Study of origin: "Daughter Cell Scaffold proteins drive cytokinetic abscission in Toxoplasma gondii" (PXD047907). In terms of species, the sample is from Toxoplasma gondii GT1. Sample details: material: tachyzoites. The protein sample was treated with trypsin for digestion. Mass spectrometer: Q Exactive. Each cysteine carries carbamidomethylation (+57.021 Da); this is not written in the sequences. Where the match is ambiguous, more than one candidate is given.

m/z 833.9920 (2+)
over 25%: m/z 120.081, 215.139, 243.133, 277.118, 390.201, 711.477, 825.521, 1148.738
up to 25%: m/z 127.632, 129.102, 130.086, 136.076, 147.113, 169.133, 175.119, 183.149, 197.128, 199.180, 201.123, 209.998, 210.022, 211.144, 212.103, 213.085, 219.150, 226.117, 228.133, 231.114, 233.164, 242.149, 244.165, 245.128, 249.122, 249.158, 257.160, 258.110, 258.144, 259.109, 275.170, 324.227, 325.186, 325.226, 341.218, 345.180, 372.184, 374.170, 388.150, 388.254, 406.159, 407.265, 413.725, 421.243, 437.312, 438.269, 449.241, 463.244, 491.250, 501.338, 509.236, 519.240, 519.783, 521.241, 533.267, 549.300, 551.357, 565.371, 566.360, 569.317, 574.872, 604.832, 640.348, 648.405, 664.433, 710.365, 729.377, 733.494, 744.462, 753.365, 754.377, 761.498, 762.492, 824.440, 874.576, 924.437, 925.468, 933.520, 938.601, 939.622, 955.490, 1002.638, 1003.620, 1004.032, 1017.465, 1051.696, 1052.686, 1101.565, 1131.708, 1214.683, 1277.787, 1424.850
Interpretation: LEFEPLLNPLLLQK (prob. 0.99)
Modifications: none; Formula: C80H131N17O21; Cleavages seen: 11 of 13; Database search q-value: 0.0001; Source protein: Pyrophosphate--fructose 6-phosphate 1-phosphotransferase (TGGT1_226960, A0A125YKV5); Position in protein: 610-623; Residues whose order the peaks leave open: L1-E2, P9-L10
Ion assignments: y10 = 1148.738 | b2 = 243.133 | y6 = 711.477 | imm(F) = 120.081 | a2 = 215.139 | int EF = 277.118 | b3 = 390.201 | y7 = 825.521 | y8 = 938.601 | int PLLN = 438.269 | y10++ = 574.872 | int PL = 211.144 | int EF-CO = 249.122 | int PLL = 324.227 | int PL-CO = 183.149 | y3 = 388.254 | y4 = 501.338 | y9 = 1051.696 | y1-H2O = 129.102 | int LNP = 325.186 | b4 = 519.240 | y1 = 147.113 | y11 = 1277.787 | y2 = 275.170 | int LQ = 242.149 | int EF-H2O = 259.109 | y12 = 1424.850 | y2-NH3 = 258.144 | int PLLNPL = 648.405 | a4 = 491.250 | int PLLL = 437.312 | int PLLLQ = 565.371 | int FEP = 374.170 | y2-H2O = 257.160 | y1-NH3 = 130.086 | int NP = 212.103 | y10-NH3 = 1131.708 | int LN = 228.133 | int EFE = 406.159 | int LLN = 341.218 | y10-NH3++ = 566.360 | int EFE-H2O = 388.150 | b6 = 729.377